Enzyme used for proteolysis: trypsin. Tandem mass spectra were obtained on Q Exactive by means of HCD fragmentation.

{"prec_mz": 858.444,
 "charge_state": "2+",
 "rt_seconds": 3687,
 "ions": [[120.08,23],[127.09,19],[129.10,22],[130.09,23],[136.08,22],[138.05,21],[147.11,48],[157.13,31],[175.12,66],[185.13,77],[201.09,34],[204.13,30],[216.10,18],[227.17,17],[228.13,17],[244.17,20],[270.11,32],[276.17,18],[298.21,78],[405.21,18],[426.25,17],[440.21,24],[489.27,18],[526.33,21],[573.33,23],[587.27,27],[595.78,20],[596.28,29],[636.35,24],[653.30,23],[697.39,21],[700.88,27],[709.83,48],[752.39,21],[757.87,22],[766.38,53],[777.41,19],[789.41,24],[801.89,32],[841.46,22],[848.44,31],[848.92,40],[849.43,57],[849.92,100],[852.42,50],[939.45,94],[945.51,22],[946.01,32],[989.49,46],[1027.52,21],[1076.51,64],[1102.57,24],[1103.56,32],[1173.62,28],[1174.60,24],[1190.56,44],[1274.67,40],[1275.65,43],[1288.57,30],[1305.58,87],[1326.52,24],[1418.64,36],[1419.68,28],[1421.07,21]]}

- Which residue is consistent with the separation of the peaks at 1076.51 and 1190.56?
  Between the peaks lies a gap of 114.05, matching asparagine (N), for which the residue mass is 114.04.

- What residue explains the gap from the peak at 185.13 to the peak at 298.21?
  Here the gap is 113.08, a match for leucine or isoleucine (L/I) with its residue mass of 113.08.

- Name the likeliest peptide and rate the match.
  1) LALLDNHSSEFNVTR	99%

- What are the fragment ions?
  120.08  imm F
157.13  a_2
175.12  y_1
185.13  b_2
227.17  int LL
276.17  y_2
298.21  b_3
489.27  y_4
526.33  b_5
587.27  y_10-NH3^2
595.78  y_10^2
596.28  y_10^2+i
636.35  y_5
653.30  y_11^2
709.83  y_12^2
757.87  y_13-NH3^2
766.38  y_13^2
777.41  b_7
801.89  y_14^2
849.43  precursor-H2O^2
849.92  precursor-NH3^2
852.42  y_7
939.45  y_8
1076.51  y_9
1190.56  y_10
1288.57  y_11-NH3
1305.58  y_11
1418.64  y_12

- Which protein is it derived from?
  Lon protease homolog, mitochondrial (Lonp1, Q8CGK3), residues 434 to 448.

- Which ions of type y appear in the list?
  y1, y2, y4, y5, y7, y8, y9, y10, y11, y12, y13 and y14.